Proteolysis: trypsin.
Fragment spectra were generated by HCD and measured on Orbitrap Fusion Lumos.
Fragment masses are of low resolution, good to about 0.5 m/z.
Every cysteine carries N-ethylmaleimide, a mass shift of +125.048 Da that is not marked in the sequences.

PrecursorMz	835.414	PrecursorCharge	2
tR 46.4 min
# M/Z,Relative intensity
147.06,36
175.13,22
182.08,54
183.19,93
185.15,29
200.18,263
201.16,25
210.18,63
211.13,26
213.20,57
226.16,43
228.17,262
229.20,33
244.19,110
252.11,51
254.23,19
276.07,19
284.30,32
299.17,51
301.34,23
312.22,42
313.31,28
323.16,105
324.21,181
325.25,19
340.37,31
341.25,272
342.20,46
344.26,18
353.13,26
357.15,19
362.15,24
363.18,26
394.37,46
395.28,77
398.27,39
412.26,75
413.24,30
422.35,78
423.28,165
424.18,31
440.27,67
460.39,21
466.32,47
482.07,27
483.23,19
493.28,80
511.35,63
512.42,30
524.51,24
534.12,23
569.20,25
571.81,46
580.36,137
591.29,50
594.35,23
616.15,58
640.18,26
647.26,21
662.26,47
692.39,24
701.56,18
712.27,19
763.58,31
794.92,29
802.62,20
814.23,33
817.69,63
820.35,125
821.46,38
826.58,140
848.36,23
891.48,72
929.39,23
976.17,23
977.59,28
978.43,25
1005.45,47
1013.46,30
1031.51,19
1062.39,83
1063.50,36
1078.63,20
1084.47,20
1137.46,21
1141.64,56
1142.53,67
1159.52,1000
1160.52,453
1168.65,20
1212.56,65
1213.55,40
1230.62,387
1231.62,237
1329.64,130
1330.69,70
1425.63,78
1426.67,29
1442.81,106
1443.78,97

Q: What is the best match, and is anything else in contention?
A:
- QVLVAPGNAGTACSEK [0.99]

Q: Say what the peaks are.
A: y1 (147.06) | a2 (200.18) | b2-H2O (210.18) | b2 (228.17) | b3-H2O (323.16) | b3-NH3 (324.21) | b3 (341.25) | y3 (363.18) | a4 (412.26) | b4-H2O (422.35) | b4-NH3 (423.28) | b4-NH3 iso1 (424.18) | b4 (440.27) | b5-H2O (493.28) | b5 (511.35) | a6 or y11++ (580.36) | y5 (662.26) | y7 (820.35) | y7 iso1 (821.46) | precursor-H2O++ (826.58) | y8 (891.48) | y9 (1005.45) | y10 (1062.39) | y10 iso1 (1063.50) | y11-NH3 (1142.53) | y11 (1159.52) | y11 iso1 (1160.52) | y12-H2O (1212.56) | y12 (1230.62) | y12 iso1 (1231.62) | y13 (1329.64) | y13 iso1 (1330.69) | y14 (1442.81) | y14 iso1 (1443.78)